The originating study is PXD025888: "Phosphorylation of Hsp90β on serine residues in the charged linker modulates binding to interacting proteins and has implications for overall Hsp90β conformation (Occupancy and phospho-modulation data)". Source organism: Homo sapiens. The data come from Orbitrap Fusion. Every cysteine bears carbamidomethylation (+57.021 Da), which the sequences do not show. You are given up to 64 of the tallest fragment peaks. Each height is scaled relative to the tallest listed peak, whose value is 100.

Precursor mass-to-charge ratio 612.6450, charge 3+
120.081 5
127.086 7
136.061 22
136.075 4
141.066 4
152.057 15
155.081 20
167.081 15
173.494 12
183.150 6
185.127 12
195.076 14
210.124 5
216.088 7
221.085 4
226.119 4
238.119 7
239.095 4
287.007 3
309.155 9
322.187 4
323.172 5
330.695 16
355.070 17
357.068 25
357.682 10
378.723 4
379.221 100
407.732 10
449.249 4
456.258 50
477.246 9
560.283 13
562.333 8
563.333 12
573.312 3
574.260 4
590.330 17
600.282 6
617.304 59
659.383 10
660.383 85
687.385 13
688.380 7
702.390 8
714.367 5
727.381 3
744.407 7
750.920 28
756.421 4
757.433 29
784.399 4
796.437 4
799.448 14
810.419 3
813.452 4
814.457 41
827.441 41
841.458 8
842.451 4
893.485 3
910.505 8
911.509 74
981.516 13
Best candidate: AS[Phospho]PPPQGPLPGPPGALHR[Label:13C(6)15N(4)] (confidence 0.99)
Molecular formula: C73[13C]6H125N20[15N]4O24P; Calculated mass: 1834.9119 Da; Error: +0.7 ppm; Protein: OTU domain-containing protein 5 (OTUD5, Q96G74); Protein positions: 63-80; Stretches of unproven order: A1-S2, P5-L9, G14-L16
Ion assignments:
379.221: y7²⁺
660.383: y6
911.509: y9
617.304: b7-H3PO4
456.258: y9²⁺
827.441: b9-H3PO4
814.457: y8
757.433: y7
750.920: y15²⁺
155.081: GP internal
590.330: PPQGPL internal
330.695: y6²⁺
799.448: y16²⁺
981.516: b11-H3PO4
560.283: b6-H3PO4
563.333: y5
185.127: y1
407.732: y8²⁺
309.155: GPPG internal
477.246: PPPQG internal
702.390: y14²⁺
127.086: GP-CO internal
238.119: b3-H3PO4
323.172: PPQ internal
322.187: y2
141.066: b2-H3PO4
226.119: PQ internal
573.312: PPGALH internal